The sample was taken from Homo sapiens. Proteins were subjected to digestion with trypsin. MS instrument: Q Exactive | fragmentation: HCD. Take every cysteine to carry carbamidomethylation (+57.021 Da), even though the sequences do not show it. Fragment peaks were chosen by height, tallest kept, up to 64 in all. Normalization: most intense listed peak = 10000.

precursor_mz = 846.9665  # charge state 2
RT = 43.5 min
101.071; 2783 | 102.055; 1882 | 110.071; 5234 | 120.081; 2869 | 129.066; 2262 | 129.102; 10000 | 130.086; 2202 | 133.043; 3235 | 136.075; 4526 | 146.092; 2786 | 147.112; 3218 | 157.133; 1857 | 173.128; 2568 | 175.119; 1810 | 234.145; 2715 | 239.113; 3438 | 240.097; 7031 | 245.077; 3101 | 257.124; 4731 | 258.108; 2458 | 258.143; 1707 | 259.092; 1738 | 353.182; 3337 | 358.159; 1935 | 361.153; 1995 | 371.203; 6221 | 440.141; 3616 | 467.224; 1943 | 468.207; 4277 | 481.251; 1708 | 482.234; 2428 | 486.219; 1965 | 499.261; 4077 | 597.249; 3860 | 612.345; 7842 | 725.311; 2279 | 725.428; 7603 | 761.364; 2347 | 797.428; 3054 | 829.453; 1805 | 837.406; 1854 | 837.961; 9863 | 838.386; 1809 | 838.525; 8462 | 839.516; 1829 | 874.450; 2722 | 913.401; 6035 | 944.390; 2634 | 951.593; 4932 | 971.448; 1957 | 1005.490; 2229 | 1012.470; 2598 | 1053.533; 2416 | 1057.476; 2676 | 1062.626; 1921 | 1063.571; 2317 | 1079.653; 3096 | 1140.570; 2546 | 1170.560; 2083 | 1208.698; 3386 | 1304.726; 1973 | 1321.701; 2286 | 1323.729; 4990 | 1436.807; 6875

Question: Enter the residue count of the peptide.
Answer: Length: 14 residues.

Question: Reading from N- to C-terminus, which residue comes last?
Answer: Lysine, i.e. K.

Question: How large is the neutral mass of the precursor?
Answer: By the relation M = (m/z − 1.00728) × 2, M is 1691.918 Da.

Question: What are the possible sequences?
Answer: QQLDEQILLLQHSK
Probability: 99%

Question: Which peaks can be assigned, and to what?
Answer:
- 101.071: a1
- 102.055: immonium E
- 110.071: immonium H
- 129.102: y1-H2O
- 130.086: y1-NH3
- 147.112: y1
- 234.145: y2
- 239.113: b2-H2O
- 240.097: b2-NH3
- 245.077: internal DE
- 257.124: b2
- 258.108: internal EQ
- 353.182: b3-NH3
- 358.159: internal LDE
- 371.203: y3
- 467.224: b4-H2O
- 468.207: b4-NH3
- 481.251: y4-H2O
- 482.234: y4-NH3
- 486.219: internal QLDE
- 499.261: y4
- 597.249: b5-NH3
- 612.345: y5
- 725.311: b6-NH3
- 725.428: y6
- 837.406: b7-H2O
- 837.961: prec-H2O^2
- 838.386: b7-NH3
- 951.593: y8
- 1062.626: y9-NH3
- 1063.571: b9-H2O
- 1079.653: y9
- 1208.698: y10
- 1304.726: b11-H2O
- 1323.729: y11
- 1436.807: y12

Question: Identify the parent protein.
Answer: PALM2-AKAP2 fusion protein (PALM2AKAP2, Q9Y2D5), residues 29 to 42.

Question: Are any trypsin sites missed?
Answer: None were missed.